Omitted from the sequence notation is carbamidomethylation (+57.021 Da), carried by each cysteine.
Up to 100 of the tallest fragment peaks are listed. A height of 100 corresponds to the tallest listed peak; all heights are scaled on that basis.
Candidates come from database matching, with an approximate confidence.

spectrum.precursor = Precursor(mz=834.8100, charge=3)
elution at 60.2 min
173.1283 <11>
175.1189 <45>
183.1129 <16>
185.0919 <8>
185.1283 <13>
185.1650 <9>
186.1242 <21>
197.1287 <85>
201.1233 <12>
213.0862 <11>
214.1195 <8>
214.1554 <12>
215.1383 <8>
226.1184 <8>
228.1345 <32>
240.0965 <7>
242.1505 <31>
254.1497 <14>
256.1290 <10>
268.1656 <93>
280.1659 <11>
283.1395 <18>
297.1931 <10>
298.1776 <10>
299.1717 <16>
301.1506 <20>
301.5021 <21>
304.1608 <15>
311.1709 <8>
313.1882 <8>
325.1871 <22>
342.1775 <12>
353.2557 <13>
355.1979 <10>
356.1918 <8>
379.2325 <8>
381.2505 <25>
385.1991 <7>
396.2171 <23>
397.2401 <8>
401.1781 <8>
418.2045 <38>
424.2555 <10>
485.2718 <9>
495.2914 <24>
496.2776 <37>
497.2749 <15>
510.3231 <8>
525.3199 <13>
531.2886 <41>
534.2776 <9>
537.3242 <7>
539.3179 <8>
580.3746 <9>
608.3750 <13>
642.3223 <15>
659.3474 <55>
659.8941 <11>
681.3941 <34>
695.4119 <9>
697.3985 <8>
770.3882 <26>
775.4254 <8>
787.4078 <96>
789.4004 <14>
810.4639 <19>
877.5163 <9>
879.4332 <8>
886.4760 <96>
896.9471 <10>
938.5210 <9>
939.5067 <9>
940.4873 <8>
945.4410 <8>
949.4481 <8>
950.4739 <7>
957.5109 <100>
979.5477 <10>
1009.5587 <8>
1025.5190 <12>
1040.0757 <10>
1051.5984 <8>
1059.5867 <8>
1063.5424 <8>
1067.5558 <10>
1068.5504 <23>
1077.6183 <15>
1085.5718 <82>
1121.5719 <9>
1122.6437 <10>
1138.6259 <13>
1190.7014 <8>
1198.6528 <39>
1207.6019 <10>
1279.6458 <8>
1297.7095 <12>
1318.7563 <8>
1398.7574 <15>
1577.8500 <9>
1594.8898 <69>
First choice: AGVPVAIDGKPVTVLQAVQQLNER
Confidence: firm, 99%
Monoisotopic mass: 2501.3966 Da
Share of listed intensity explained: 69%
Bond coverage: 17 of 23
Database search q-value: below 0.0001
Observed mass: 2501.408 Da
Assigned peaks:
173.13 internal-VT-28
175.12 y1
183.11 internal-VT-18
185.13 internal-AI
186.12 internal-GK
197.13 internal-VP
201.12 internal-VT
214.16 internal-LQ-28
228.13 b3
242.15 internal-LQ
254.15 internal-GVP
268.17 internal-PVA
280.17 internal-PVT-18
297.19 a4
298.18 internal-PVT
299.17 internal-QAV
301.15 internal-DGK
304.16 y2
313.19 internal-LQA
325.19 b4
356.19 internal-VQQ
381.25 internal-PVAI
385.20 y6-18^2+
401.18 y3-17
418.20 y3
424.26 b5
495.29 b6
496.28 internal-PVAID
531.29 y4
534.28 y9-18^2+
608.38 b7
642.32 y5-17
659.35 y5
787.41 y6
886.48 y7
939.51 y8-18
940.49 y8-17
957.51 y8
1040.08 y19^2+
1067.56 y9-18
1068.55 y9-17
1085.57 y9
1198.65 y10
1398.76 y12
1594.89 y14

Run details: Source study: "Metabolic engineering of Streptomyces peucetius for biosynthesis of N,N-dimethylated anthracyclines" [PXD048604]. Sampled organism(s): Streptomyces peucetius subsp. caesius. Protein cleavage by trypsin. Mass spectrometer Q Exactive HF, fragmentation HCD.